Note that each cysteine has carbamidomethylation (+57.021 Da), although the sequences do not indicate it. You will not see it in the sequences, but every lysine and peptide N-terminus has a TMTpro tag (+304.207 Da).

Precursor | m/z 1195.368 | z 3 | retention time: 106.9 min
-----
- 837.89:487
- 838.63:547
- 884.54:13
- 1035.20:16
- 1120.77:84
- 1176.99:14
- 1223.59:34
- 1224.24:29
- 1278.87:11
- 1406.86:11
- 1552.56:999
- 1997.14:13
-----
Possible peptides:
* APAVAVAPTPVQPPIIVAPVATVPAM(+15.99)PQEK (uncertain)
Annotation:
ion	m/z
y_7	1120.77
b_7	884.54
b_11	1278.87
b_12	1406.86
b_18	1997.14
b_23-H2O++	1223.59

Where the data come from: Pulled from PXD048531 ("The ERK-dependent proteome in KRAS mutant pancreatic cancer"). Organism(s): Homo sapiens. Conditions of this sample: material: cultured cells; health: pancreatic ductal adenocarcinoma (KRAS mutant); extract: total peptides (global proteome); multiplexed conditions: SCH772984 1 uM vs vehicle (DMSO), 1 h and 24 h; fraction: 16. Protease: trypsin. Instrument: Orbitrap Fusion Lumos (fragmentation by CID). The fragment scans are low resolution (about ±0.5 m/z).